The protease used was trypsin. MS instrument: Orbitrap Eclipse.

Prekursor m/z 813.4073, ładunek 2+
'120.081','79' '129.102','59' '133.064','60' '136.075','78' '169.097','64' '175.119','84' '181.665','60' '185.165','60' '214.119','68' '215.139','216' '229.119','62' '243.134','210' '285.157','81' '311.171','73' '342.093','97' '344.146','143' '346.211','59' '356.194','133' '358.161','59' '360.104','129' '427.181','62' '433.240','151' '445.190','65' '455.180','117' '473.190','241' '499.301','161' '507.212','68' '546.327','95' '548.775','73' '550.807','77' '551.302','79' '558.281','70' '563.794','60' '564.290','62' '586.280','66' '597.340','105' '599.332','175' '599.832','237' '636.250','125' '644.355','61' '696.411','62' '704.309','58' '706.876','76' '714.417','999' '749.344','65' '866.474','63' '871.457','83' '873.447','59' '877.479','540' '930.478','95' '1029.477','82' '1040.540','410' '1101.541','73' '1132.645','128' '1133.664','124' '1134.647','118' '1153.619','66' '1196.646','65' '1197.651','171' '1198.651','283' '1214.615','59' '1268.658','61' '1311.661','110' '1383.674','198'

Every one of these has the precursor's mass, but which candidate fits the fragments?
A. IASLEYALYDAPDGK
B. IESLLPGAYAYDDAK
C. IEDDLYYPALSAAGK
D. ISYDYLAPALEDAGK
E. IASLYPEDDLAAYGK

(C)

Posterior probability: 0.99
Labelled peaks: 129.102 [y1-H2O], 136.075 [imm(Y)], 169.097 [internal PA], 215.139 [a2], 229.119 [internal DL], 243.134 [b2], 342.093 [internal EDD-H2O], 344.146 [internal DDL], 346.211 [y4], 358.161 [b3], 360.104 [internal EDD], 433.240 [y5], 445.190 [a4], 455.180 [b4-H2O], 473.190 [b4], 507.212 [internal DDLY], 546.327 [y6], 558.281 [a5], 586.280 [b5], 696.411 [y8-H2O], 714.417 [y8], 749.344 [b6], 877.479 [y9], 1040.540 [y10], 1153.619 [y11], 1268.658 [y12], 1383.674 [y13]